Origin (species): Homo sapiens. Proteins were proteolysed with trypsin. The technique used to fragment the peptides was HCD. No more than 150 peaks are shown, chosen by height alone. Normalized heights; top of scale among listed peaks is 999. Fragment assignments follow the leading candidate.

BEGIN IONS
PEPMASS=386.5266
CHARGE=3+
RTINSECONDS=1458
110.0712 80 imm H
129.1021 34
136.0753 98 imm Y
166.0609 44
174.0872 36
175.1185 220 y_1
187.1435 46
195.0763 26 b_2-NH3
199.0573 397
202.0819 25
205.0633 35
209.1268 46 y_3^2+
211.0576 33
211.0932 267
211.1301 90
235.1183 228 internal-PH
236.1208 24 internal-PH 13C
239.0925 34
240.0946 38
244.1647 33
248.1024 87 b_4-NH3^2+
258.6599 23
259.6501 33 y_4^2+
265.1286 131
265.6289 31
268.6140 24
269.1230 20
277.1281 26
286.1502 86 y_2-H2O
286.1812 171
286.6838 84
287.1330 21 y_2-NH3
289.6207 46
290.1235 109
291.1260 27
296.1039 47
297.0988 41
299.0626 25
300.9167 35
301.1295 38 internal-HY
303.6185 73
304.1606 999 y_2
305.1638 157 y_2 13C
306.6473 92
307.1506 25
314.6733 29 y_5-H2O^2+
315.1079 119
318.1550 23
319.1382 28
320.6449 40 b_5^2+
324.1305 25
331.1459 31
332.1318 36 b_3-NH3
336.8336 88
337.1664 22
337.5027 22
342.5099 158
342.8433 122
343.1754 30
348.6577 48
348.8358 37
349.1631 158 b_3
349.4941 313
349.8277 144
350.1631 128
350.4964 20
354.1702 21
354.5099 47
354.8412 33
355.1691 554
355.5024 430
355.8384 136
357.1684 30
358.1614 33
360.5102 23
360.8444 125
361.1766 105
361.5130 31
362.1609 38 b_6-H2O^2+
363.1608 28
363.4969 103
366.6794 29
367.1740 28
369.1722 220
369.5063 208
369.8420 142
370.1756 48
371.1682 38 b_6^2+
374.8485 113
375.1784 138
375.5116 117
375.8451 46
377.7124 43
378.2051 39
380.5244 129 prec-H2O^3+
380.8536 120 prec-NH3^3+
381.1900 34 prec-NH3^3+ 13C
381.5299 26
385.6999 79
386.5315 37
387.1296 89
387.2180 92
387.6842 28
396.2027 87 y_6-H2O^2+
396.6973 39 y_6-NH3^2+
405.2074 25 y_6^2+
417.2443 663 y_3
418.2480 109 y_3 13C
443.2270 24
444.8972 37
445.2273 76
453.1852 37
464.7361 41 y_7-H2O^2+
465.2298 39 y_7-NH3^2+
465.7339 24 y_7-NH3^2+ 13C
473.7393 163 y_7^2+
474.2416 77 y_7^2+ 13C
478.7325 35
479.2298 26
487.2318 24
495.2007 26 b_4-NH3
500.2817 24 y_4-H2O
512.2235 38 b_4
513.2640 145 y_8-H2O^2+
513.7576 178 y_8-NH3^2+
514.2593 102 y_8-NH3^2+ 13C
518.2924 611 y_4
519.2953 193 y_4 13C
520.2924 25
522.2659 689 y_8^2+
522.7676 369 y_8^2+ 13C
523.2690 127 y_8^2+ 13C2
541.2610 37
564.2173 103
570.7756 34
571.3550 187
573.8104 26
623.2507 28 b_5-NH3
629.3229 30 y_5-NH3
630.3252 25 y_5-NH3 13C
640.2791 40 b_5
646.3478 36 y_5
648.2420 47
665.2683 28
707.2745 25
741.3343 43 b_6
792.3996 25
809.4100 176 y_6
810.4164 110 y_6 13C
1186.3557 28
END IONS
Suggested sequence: NPHYQTLER (firm)
Modified residues: none; Bonds covered: 8 of 8; Residues whose order the peaks leave open: none